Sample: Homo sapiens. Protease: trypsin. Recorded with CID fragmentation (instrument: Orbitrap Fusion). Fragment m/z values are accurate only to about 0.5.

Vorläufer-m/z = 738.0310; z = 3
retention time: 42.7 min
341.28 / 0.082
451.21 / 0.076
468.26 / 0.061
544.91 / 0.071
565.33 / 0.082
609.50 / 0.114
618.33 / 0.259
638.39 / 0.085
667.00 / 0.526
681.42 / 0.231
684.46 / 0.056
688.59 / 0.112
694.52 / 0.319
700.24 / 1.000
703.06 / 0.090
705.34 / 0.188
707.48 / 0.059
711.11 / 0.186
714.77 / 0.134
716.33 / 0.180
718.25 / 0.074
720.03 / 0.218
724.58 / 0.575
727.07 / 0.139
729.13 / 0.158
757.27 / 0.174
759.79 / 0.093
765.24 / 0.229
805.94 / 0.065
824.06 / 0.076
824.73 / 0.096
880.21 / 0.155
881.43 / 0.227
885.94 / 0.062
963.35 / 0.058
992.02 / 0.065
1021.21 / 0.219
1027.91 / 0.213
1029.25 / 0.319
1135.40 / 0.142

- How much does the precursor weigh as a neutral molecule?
  The expression (m/z − 1.00728) × 3 evaluates to 2211.071 Da.

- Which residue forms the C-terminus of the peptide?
  It is leucine or isoleucine (L/I).

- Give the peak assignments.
  451.21 y(3); 544.91 b(5)²⁺; 565.33 y(4); 609.50 b(6)²⁺; 618.33 y(10)-H2O²⁺; 667.00 b(7)²⁺; 694.52 b(13)³⁺ or y(5); 724.58 b(8)²⁺; 759.79 b(9)²⁺; 765.24 y(6); 805.94 y(11)²⁺; 824.73 b(10)²⁺; 880.21 y(7); 881.43 b(11)²⁺; 963.35 b(12)²⁺

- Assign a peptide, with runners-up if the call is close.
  {"(+229.16)-NEEK(+229.16)EEDDAENYRL": 0.99}

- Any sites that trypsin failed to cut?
  After K4 and R13; 2 in total.

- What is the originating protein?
  Dimethyladenosine transferase 1, mitochondrial (TFB1M, Q8WVM0), residues 333 to 346.

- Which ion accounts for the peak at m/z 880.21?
  That peak, m/z 880.21, is y(7): the last 7 residues (DAENYRL), charge 1+.

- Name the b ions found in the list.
  b5, b6, b7, b8, b9, b10, b11 and b12.